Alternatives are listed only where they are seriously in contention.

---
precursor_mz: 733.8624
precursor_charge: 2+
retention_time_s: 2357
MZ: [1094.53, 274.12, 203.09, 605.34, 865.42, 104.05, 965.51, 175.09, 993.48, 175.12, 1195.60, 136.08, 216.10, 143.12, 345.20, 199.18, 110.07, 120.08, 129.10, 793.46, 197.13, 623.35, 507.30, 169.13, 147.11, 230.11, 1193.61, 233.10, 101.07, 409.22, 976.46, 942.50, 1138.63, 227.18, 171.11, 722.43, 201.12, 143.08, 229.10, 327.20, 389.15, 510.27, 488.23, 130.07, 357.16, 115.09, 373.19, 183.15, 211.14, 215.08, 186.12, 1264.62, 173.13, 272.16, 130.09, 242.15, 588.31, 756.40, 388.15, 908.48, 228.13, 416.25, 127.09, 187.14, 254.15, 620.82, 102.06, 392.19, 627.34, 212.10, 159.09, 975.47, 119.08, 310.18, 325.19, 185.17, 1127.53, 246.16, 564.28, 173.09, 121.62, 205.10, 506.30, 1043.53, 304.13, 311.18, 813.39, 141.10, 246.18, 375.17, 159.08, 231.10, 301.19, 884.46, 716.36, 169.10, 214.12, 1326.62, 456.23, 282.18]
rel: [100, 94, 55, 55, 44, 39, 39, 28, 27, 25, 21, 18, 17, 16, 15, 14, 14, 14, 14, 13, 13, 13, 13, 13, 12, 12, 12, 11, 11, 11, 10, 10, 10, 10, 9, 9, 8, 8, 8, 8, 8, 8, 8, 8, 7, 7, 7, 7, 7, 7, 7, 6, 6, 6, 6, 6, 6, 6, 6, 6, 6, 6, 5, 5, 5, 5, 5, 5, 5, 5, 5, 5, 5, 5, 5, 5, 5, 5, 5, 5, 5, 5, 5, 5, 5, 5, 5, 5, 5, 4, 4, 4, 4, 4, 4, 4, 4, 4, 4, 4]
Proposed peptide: MAAVTQMEPVYAR [confident, 99%]
Calculated monoisotopic mass: 1465.7058 Da
Mass error: +3.1 ppm
Backbone bonds with an ion: 9 of 12
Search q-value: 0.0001
Measured neutral mass: 1465.710 Da
Order not shown by the fragments: M1-A2, M7-E8, P9-V10
Annotation:
- 101.07: immonium Q
- 102.06: immonium E
- 104.05: immonium M
- 115.09: internal AA-CO
- 136.08: immonium Y
- 143.08: internal AA
- 143.12: internal AV-CO
- 169.13: internal PV-CO
- 171.11: internal AV
- 173.13: internal VT-CO
- 175.09: a2
- 175.12: y1
- 197.13: internal PV
- 201.12: internal VT
- 203.09: b2
- 212.10: internal TQ-H2O
- 230.11: internal TQ
- 242.15: internal AAV
- 246.16: y2
- 254.15: internal AVT-H2O
- 272.16: internal AVT
- 274.12: b3
- 345.20: a4
- 373.19: b4
- 389.15: internal QME
- 392.19: y3-NH3
- 409.22: y3
- 456.23: b5-H2O
- 605.34: y5
- 865.42: y7
- 975.47: y8-H2O
- 976.46: y8-NH3
- 993.48: y8
- 1094.53: y9
- 1193.61: y10

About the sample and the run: Protein cleavage by trypsin. Precursor fragmentation: HCD.